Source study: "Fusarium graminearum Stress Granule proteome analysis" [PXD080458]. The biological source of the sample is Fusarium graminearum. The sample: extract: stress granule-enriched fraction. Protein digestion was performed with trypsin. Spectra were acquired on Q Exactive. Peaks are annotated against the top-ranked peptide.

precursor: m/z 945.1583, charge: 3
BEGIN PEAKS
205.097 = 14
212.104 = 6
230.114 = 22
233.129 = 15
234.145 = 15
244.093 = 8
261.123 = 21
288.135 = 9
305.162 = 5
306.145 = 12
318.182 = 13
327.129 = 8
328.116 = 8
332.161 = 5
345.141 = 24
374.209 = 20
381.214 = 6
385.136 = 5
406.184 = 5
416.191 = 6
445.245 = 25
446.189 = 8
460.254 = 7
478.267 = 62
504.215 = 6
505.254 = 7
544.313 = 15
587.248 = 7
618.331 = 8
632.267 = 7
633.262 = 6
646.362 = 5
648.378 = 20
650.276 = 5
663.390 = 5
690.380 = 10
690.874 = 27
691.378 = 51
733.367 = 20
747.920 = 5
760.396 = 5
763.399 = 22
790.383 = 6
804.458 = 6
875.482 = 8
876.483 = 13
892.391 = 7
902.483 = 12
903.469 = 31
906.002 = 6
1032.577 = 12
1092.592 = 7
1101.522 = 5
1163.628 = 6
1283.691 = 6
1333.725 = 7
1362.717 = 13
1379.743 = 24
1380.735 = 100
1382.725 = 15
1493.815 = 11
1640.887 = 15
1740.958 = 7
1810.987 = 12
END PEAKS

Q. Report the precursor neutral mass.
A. 2832.453 Da, found by subtracting 1.00728 from the m/z and multiplying the difference by 3.

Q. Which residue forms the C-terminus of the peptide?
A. That is lysine (K).

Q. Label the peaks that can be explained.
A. 234.15 (y2 +SK), 381.21 (y3 +F), 478.27 (y4 +P), 648.38 (y6 +GI), 763.40 (y7 +N[+0.9840]), 876.48 (y8 +L), 1032.58 (y10 +GV), 1283.69 (y13 +GGH), 1380.74 (y14 +P), 690.87 (y14^2), 1493.82 (y15 +I), 1640.89 (y16 +F), 1810.99 (y18 +AV), 906.00 (y18^2), 1092.59 (y21^2 +PYI), 205.10 (b2 +GF), 306.15 (b3 +T), 650.28 (b6 +QDT), 460.25 (y4-H2O), 1362.72 (y14-H2O), 288.14 (b3-H2O), 416.19 (b4-H2O), 632.27 (b6-H2O), 892.39 (b8-H2O), 212.10 (int. PGG), 230.11 (int. TQ), 233.13 (int. PY-CO), 244.09 (int. QD), 261.12 (int. PY), 318.18 (int. AVF), 327.13 (int. TQD-H2O), 332.16 (int. PFS), 345.14 (int. TQD), 374.21 (int. PYI), 406.18 (int. PGGHG), 445.25 (int. PYIA), 446.19 (int. TQDT), 505.25 (int. PGGHGV), 544.31 (int. PYIAV), 691.38 (int. PYIAVF)

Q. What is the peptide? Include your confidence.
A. GFTQDTPYIAVFIPGGHGVLN[+0.9840]GIPFSK
Reliability: very high

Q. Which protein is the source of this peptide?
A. D-lactate dehydratase (MDCFG202_LOCUS25471, A0A9N8NBG2, Gibberella zeae), residues 141 to 167 (other genes whose proteins hold it: 1).

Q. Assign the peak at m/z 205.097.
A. Ion: b2. m/z: 205.097. Corresponds to the first 2 residues (GF), charge 1+.

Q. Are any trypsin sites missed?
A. No site was missed.